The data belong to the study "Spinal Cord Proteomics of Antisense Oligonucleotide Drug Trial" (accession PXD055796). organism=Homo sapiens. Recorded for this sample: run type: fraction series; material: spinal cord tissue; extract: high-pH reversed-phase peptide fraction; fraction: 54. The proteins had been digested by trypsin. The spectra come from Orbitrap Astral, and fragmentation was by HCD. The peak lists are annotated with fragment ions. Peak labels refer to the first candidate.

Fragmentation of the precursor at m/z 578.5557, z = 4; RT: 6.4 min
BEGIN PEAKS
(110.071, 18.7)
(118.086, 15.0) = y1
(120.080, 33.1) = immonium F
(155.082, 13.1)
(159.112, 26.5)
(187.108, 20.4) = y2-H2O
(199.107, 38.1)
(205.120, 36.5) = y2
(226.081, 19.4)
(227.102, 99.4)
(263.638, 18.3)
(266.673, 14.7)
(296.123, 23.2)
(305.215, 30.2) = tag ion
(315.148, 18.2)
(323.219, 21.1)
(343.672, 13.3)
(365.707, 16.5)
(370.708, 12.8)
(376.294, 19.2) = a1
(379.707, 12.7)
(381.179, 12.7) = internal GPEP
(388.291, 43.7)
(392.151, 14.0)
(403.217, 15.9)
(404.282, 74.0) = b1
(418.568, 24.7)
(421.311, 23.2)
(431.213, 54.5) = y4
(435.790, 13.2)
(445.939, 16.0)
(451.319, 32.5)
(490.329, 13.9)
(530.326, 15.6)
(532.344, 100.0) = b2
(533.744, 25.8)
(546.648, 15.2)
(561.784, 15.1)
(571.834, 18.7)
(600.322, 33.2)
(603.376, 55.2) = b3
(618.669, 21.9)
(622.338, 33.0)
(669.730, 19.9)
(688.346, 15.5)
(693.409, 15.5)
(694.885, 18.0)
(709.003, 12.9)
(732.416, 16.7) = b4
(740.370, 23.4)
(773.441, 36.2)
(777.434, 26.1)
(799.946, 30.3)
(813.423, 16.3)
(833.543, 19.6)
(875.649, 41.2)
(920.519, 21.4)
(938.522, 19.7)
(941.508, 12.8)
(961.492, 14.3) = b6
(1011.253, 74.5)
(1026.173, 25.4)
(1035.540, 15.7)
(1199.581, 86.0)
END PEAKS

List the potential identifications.
(+304.21)-VQAENDFGK(+304.21)GPEPESV (prob. 0.99)

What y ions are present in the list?
y1, y2 and y4.

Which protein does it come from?
Neurofascin (NFASC, O94856), residues 801 to 816.